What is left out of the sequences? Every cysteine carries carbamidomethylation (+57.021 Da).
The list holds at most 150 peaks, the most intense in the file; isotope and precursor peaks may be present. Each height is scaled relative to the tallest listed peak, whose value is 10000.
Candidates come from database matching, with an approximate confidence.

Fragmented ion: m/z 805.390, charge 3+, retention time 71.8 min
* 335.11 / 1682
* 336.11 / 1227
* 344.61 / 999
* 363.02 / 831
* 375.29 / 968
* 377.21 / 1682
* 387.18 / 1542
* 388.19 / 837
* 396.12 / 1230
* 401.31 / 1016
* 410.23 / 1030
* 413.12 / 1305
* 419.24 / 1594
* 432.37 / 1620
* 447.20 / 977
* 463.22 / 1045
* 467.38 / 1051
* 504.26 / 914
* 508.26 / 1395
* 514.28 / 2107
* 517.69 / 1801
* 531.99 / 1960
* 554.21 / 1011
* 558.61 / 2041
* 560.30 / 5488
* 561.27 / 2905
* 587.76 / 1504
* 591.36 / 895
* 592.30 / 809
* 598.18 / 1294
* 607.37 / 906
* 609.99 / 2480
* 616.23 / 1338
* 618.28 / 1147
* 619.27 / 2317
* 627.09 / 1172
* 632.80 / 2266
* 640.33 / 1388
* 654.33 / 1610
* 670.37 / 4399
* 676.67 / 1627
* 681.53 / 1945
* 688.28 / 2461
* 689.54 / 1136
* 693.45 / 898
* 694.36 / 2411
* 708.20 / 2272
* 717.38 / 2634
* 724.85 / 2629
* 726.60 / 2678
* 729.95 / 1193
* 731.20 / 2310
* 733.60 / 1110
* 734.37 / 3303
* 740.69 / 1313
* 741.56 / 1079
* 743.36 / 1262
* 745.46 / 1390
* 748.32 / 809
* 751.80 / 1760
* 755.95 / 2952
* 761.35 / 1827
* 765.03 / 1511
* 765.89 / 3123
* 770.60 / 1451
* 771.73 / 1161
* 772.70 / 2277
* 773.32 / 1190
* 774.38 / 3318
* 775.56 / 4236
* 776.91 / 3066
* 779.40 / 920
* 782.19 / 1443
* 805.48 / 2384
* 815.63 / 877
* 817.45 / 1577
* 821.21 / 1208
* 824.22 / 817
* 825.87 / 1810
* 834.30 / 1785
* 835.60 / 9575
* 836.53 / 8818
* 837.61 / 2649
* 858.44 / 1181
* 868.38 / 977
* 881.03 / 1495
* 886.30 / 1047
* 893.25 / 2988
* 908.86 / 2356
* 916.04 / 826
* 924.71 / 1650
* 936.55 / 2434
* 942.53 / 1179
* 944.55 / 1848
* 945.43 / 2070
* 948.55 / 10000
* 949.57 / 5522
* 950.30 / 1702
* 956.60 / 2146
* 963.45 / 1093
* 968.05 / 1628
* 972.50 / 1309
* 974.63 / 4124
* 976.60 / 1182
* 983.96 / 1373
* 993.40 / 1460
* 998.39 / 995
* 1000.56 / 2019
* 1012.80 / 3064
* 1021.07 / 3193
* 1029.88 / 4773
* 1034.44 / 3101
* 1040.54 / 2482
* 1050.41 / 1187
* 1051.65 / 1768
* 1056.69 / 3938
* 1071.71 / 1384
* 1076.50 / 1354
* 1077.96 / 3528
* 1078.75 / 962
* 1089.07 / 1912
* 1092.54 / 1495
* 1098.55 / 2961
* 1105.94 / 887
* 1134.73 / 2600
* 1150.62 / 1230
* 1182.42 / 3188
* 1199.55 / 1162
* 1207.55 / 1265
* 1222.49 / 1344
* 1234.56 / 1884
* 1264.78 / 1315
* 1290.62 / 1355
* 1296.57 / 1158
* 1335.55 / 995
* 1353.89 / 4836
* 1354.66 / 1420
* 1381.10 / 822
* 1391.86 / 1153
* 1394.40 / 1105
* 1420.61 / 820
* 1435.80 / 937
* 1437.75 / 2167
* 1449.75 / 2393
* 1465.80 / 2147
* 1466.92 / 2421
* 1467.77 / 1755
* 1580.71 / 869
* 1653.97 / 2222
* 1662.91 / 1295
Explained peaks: 375.29 [y3] | 514.28 [b5-18] | 560.30 [y5] | 591.36 [b11^2] | 670.37 [y6-18] | 726.60 [y13^2] | 743.36 [b7-18] | 761.35 [b7] | 817.45 [y7-18] | 835.60 [y7] | 945.43 [b9-18] | 948.55 [y8] | 949.57 [y8 M+1] | 956.60 [b18^2] | 963.45 [b9] | 1034.44 [b10] | 1077.96 [b20^2] | 1134.73 [b21^2] | 1296.57 [b12]
Candidate: SVDETTQAMAFDGIIFQGQS[Formyl]LK [high]
PTMs: formylation on S20 | Monoisotopic mass: 2413.1471 Da | Intensity explained: 21% | Bond coverage: 12 of 21 | Residues the ladder does not order: S1-Q7, A8-M9, G13-I14, F16-Q17

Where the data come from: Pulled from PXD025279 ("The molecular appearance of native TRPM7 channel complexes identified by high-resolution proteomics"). Affinity purification with several anti-TRPM7 antibodies and label-free quantitative MS identified proteins that co-purify with native TRPM7 channels from rodent brain and HEK293 cells. Target-unrelated control antibodies and TRPM7 knockout cells served as negative controls. The digest was prepared with trypsin. The peptides were measured on LTQ Orbitrap Elite. Fragment m/z values are accurate only to about 0.5.